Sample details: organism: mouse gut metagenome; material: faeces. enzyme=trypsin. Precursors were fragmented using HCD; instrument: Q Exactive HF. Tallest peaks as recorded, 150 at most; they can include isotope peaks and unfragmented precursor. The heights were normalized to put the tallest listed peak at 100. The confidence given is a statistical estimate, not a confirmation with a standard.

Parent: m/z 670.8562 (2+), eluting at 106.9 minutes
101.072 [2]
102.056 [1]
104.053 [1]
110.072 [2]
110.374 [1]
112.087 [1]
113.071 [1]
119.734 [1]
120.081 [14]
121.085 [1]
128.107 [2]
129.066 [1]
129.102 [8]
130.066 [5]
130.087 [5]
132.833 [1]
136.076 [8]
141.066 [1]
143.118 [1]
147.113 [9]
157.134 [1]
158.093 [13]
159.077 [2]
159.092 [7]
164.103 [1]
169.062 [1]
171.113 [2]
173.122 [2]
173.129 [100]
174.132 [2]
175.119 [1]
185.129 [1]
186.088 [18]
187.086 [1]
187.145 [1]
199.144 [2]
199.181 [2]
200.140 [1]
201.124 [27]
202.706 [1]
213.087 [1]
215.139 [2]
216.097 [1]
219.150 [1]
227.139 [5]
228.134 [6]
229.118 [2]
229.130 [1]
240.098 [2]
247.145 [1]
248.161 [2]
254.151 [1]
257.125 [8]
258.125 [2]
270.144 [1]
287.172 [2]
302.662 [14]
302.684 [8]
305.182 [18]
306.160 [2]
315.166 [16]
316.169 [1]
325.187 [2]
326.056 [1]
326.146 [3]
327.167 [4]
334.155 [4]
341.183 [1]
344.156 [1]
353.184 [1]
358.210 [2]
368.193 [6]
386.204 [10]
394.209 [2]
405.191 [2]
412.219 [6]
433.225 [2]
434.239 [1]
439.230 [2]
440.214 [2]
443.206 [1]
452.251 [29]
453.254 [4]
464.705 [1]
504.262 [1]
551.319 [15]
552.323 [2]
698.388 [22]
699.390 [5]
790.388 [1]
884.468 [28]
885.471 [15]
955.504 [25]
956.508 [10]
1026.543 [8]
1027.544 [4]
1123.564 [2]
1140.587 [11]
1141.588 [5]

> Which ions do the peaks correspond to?
173.129 → a2
452.251 → y4
884.468 → y7
201.124 → b2
955.504 → y8
698.388 → y6
186.088 → NA internal
305.182 → y3
315.166 → b3
885.471 → y7 isotope
551.319 → y5
120.081 → immonium F
158.093 → NA-CO internal
1140.587 → y10
386.204 → b4
956.508 → y8 isotope
147.113 → y1
129.102 → y1-H2O
1026.543 → y9
257.125 → NAA internal
159.092 → immonium W
228.134 → LN internal
368.193 → b4-H2O
130.087 → y1-NH3
1141.588 → y10 isotope
699.390 → y6 isotope
1027.544 → y9 isotope
453.254 → y4 isotope
334.155 → WF internal
552.323 → y5 isotope
258.125 → AW internal
405.191 → AWF internal
440.214 → b5-NH3
306.160 → WF-CO internal
358.210 → a4
159.077 → GT internal
433.225 → WFV internal
439.230 → b5-H2O
248.161 → y2
1123.564 → y10-NH3
174.132 → a2 isotope
287.172 → a3
504.262 → AWFV internal
219.150 → FV-CO internal
790.388 → b7
443.206 → NAAW internal
247.145 → FV internal
341.183 → y6-NH3(2+)
434.239 → y4-H2O
316.169 → b3 isotope
200.140 → LN-CO internal
121.085 → immonium F isotope
141.066 → GT-H2O internal

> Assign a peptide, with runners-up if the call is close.
1) SLNAAWFVFGTK (99%)